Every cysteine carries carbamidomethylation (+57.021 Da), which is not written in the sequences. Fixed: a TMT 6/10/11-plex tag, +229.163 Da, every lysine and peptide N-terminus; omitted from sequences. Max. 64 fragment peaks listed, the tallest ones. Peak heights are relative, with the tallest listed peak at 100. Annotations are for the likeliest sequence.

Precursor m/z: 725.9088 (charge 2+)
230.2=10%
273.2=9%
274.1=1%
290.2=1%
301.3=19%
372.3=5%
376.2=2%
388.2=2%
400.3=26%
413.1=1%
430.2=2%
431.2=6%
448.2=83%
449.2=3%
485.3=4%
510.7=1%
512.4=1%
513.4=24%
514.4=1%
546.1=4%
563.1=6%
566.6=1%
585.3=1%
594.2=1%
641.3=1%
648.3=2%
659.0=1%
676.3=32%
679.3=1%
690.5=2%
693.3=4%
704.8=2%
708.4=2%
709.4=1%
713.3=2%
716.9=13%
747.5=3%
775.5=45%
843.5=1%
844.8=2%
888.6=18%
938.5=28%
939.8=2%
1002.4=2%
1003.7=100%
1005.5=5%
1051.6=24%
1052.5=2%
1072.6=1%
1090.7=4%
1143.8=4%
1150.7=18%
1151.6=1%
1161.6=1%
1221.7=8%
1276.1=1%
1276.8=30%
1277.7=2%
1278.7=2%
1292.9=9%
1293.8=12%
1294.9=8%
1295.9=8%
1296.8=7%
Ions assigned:
1003.7 → b7
448.2 → y4
775.5 → y7 or b5
676.3 → y6
1276.8 → b10
938.5 → y8
400.3 → b2
1051.6 → y9
513.4 → b3
301.3 → b1
1150.7 → y10
888.6 → b6
716.9 → p-H2O²⁺
273.2 → y2-NH3 or a1
431.2 → y4-NH3
372.3 → a2
1090.7 → b8
1143.8 → b9-H2O
485.3 → a3
747.5 → a5
449.2 → y4 isotope
1277.7 → b10 isotope
430.2 → y4-H2O
1052.5 → y9 isotope
1151.6 → y10 isotope
514.4 → b3 isotope
290.2 → y2
Candidate: AVIYVIDSADR
Assignment confidence: firm
Modifications: only the fixed ones
Chemical formula: C62[13C]4H108N15[15N]O20
Calculated monoisotopic mass: 1449.8030 Da
Mass error: +0.0 ppm
Intensity explained: 81%
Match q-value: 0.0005
Organism: Paratrimastix pyriformis
Observed mass: 1449.803 Da
Residues whose order the peaks leave open: Y4-V5

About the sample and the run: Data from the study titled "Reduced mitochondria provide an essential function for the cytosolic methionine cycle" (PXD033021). This sample is of Paratrimastix pyriformis origin. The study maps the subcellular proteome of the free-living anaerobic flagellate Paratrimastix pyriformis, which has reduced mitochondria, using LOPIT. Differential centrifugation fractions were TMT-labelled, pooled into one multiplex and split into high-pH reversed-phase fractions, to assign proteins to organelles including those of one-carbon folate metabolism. Sample details: material: cells; tmt channels: differential centrifugation subcellular fractions (LOPIT). The sample was digested using trypsin. Which instrument and fragmentation? Orbitrap Fusion and CID. Fragments were measured at unit resolution, so match them within 0.5 m/z.